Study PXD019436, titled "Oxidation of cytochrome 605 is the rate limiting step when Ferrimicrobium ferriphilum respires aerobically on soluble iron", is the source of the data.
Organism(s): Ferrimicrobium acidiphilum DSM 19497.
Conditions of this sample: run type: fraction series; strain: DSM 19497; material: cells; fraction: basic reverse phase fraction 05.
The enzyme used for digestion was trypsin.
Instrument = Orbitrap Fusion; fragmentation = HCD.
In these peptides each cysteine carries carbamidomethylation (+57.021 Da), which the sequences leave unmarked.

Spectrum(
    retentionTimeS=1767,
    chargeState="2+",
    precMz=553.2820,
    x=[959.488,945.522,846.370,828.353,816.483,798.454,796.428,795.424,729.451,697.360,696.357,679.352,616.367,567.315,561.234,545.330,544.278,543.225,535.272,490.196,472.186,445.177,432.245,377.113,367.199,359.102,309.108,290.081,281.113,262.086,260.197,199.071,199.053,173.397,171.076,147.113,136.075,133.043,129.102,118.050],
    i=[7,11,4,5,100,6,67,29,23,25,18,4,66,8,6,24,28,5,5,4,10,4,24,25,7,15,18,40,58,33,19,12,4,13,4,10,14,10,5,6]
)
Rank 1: CESIAIGDLK
ID confidence: very high, 99%
Lower-ranked matches: none found
Modifications: only the fixed ones
Elemental formula: C46H80N12O17S
Monoisotopic mass: 1104.5485 Da
Share of listed intensity explained: 60%
Bonds covered: 8 of 9
Source protein: D-arabitol-phosphate dehydrogenase (FEAC_14390, A0A0D8FX06)
Measured neutral mass: 1104.549 Da
Stretches of unproven order: G7-D8
Peak identities: 147.113 y1 +K; 260.197 y2 +L; 432.245 y4 +GD; 545.330 y5 +I; 616.367 y6 +A; 729.451 y7 +I; 816.483 y8 +S; 945.522 y9 +E; 290.081 b2 +CE; 377.113 b3 +S; 490.196 b4 +I; 561.234 b5 +A; 846.370 b8 +IGD; 129.102 y1-H2O; 359.102 b3-H2O; 472.186 b4-H2O; 543.225 b5-H2O; 828.353 b8-H2O; 133.043 a1; 262.086 a2; 544.278 parent-H2O++